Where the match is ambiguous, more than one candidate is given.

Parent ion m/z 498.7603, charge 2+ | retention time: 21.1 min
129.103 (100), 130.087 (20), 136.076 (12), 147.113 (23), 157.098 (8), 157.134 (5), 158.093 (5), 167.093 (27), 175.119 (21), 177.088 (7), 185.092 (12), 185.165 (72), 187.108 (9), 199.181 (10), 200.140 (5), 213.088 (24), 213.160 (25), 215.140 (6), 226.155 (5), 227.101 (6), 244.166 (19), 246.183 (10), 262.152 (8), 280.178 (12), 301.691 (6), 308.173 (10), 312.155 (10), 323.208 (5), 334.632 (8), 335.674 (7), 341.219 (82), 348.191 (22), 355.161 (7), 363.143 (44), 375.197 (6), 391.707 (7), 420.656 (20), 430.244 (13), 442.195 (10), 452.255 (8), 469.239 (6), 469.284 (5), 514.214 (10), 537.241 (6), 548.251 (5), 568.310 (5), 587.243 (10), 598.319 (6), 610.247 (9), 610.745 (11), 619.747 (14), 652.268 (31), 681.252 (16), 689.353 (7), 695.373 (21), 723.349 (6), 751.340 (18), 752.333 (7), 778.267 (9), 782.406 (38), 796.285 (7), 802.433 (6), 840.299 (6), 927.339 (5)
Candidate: H(+57.02)LNDDVVK (tentative, 50%); (+57.02)-HLNDDVVK (tentative, 40%)
Too few site-determining ions to place the modification firmly.
Protein match: Caveolin-1 (CAV1, Q03135)
Residues: 58-65
Annotated peaks (top candidate): 129.103 y1-H2O; 130.087 y1-NH3; 147.113 y1; 167.093 a1; 246.183 y2; 280.178 a2; 308.173 b2; 537.241 b4; 652.268 b5; 689.353 y6; 723.349 a6; 751.340 b6; 802.433 y7

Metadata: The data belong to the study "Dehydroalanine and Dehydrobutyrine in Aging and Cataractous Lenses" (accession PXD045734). Sample organism: Homo sapiens. Protease used: trypsin. Mass spectrometer Q Exactive, fragmentation HCD.